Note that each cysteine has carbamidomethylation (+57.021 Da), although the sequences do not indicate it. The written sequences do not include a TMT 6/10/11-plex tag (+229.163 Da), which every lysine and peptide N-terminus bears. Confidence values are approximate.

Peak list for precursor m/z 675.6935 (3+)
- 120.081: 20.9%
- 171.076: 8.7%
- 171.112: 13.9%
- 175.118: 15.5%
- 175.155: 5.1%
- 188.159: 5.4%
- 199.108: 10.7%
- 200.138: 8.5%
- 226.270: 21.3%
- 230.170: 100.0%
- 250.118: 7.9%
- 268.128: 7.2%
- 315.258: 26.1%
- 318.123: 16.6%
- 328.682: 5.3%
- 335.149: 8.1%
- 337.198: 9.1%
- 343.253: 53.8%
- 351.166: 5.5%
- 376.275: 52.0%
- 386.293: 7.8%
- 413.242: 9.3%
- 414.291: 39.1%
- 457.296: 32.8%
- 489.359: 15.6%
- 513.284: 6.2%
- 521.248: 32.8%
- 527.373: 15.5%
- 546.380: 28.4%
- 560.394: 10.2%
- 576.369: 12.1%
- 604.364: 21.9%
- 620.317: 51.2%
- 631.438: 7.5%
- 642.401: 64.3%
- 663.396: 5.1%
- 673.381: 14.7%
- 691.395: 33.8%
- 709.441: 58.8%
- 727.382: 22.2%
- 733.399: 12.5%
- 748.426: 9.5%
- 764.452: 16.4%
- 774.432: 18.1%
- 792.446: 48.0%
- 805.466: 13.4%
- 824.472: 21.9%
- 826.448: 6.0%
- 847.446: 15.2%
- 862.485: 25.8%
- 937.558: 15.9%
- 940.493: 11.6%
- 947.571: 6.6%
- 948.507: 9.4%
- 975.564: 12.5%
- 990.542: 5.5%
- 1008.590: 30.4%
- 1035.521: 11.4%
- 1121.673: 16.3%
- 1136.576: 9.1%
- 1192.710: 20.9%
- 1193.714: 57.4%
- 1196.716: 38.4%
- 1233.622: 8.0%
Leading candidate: LNFSTPTSTNIVSVCR (0.99)
Molecular formula: C84[13C]4H146N23[15N]O28S | Precursor error: +1.1 ppm | Explained intensity: 44% | Protein: Phosphoribosylformylglycinamidine synthase (PFAS, O15067) | Residues: 94-109 | Stretches of unproven order: S8-T9, S13-V14
Peak annotations:
  120.08 immonium F
  175.12 y1
  230.17 cleaved tag
  315.26 a1
  318.12 y2-NH3
  335.15 y2
  343.25 b1
  457.30 b2
  521.25 y4
  576.37 a3
  604.36 b3
  620.32 y5
  673.38 b4-H2O
  691.40 b4
  733.40 y6
  764.45 a5
  774.43 b5-H2O
  792.45 b5
  847.45 y7
  990.54 b7
  1035.52 y9
  1136.58 y10
  1233.62 y11

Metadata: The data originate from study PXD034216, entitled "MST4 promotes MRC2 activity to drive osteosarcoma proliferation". The origin of the sample is Homo sapiens. Sample details: strain: SaOS-2; material: osteosarcoma cells; tmt mix: MST4 overexpression and empty vector control, three replicates each. Peptides were generated by digestion with trypsin. Acquisition details: instrument Orbitrap Fusion, fragmentation HCD.